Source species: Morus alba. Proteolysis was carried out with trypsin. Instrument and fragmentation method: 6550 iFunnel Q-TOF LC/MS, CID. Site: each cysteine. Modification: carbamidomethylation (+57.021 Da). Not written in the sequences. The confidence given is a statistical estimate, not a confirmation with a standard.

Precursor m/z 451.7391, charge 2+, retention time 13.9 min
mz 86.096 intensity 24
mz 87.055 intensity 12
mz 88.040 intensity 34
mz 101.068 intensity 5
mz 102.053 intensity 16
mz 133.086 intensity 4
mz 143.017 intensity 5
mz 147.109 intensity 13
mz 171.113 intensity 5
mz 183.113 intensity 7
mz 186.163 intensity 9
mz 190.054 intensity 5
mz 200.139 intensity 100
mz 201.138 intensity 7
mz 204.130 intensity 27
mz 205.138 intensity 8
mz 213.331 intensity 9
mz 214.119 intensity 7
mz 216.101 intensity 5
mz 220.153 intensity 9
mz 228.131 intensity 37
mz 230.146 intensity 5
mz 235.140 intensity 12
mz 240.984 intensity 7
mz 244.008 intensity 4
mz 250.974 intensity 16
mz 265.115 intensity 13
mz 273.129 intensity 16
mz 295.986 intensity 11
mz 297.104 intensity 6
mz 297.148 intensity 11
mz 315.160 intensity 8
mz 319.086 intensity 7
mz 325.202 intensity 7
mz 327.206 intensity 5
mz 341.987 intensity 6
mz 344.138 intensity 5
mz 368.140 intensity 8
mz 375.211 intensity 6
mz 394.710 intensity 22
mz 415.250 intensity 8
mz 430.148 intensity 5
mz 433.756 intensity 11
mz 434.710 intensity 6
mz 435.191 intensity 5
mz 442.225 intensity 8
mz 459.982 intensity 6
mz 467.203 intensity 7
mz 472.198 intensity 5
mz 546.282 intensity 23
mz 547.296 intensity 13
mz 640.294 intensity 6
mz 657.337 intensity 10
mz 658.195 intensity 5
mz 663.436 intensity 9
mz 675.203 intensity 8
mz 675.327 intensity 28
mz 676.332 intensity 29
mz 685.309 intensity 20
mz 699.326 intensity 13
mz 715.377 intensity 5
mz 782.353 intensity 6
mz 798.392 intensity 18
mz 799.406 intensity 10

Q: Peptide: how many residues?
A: 8 residues.

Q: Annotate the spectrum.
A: 86.096 Imm-L/I, 87.055 a1+, 88.040 Imm-D, 102.053 Imm-E, 147.109 y1+, 200.139 a2+, 204.130 y2+, 228.131 b2+, 315.160 y3-NH3+, 394.710 y7++, 472.198 b4+, 546.282 y5+, 675.327 y6+, 699.326 b6+

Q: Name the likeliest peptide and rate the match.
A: NIEDVQGK
Est. probability: 0.90
Not ruled out: none found

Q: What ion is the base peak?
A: m/z 200.139 is assigned as a2+, that is, the first 2 residues (NI), charge 1+, minus CO.

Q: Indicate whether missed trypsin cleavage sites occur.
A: None were missed.

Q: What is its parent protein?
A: Ubiquitin receptor RAD23 (L484_004410, W9SKK2, Morus notabilis), residues 29 to 36.

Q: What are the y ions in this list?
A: y1, y2, y5, y6 and y7.